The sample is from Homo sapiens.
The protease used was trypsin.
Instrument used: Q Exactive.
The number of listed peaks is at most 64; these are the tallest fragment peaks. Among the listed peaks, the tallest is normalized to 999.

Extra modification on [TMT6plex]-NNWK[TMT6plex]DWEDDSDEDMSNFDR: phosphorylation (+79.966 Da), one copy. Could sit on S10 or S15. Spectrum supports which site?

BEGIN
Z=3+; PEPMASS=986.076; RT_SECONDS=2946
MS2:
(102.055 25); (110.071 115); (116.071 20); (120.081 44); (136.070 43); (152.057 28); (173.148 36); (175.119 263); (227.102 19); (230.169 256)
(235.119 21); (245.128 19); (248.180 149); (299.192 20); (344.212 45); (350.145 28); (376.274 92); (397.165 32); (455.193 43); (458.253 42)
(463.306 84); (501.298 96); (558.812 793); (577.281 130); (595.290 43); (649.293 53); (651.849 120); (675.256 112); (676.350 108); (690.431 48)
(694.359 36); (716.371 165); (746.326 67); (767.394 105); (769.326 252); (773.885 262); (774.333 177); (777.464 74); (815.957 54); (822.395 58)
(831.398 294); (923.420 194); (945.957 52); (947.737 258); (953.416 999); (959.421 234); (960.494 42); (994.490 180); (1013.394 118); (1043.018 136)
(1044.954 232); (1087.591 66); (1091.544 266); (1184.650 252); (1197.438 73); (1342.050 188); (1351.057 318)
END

The position is S10, as in [TMT6plex]-NNWK[TMT6plex]DWEDDS[Phospho]DEDMSNFDR. The ions y6 at 769.326 and y8 at 1013.394 fit S10 and not S15.

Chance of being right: 99%
Peak labels: 102.06 Imm-E; 120.08 Imm-F; 175.12 y1; 230.17 tag ion; 344.21 b1; 458.25 b2; 501.30 b4++; 558.81 b5++; 651.85 b6++; 716.37 b7++; 769.33 y6; 773.89 b8++; 822.40 b9-H2O++; 831.40 b9++; 923.42 b11-H3PO4++; 953.42 parent-H3PO4+++; 1013.39 y8; 1197.44 y10-H3PO4